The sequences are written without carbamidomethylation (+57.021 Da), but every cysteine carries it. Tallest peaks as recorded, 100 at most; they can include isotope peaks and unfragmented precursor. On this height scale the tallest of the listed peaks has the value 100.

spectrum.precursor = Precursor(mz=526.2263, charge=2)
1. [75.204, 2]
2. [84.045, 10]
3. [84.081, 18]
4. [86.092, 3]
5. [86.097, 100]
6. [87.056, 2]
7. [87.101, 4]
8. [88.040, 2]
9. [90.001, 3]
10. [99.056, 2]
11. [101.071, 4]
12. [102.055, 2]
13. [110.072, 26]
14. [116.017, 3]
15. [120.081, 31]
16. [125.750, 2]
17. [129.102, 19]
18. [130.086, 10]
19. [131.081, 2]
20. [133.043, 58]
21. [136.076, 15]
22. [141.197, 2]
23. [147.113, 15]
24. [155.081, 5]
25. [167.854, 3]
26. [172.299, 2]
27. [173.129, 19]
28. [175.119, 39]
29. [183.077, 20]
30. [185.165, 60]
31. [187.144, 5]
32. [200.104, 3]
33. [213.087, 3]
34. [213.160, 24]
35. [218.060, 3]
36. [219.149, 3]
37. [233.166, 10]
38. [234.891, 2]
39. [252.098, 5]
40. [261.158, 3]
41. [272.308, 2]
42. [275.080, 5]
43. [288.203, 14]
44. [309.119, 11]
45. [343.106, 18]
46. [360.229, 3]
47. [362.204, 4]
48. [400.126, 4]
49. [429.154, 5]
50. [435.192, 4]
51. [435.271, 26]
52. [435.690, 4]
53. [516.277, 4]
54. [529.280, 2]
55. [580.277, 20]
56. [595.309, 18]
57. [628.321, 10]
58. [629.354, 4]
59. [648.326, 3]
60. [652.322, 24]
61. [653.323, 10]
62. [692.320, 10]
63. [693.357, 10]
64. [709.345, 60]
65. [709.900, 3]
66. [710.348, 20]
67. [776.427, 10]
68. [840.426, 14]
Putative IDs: {"(-17.03)-QACGGCFIR": 0.99}
Modifications: cyclisation to pyroglutamate on the N-terminus | Formula: C43H66N14O13S2 | Calculated mass: 1050.4375 Da | Error: +0.5 ppm | Cleavages seen: 6 of 8 | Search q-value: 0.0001 | Neutral mass: 1050.438 Da | Stretches of unproven order: Q1-A2, G5-C6
Ions assigned: 86.097 imm L/I, 709.345 y6, 133.043 imm C(cam), 175.119 y1, 120.081 imm F, 435.271 y3, 652.322 y5, 710.348 y6 iso1, 183.077 b2, 343.106 b3, 288.203 y2, 233.166 internal FI-CO, 653.323 y5 iso1, 692.320 y6-NH3, 84.045 a1, 155.081 a2, 275.080 internal CGG, 87.101 imm L/I iso1, 435.192 y7^2, 435.690 y7^2 iso1, 101.071 imm Q, 400.126 b4, 261.158 internal FI, 218.060 internal CG

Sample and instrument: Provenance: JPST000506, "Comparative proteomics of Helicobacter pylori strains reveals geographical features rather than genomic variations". Sample conditions: organism: Helicobacter pylori. Protease: trypsin.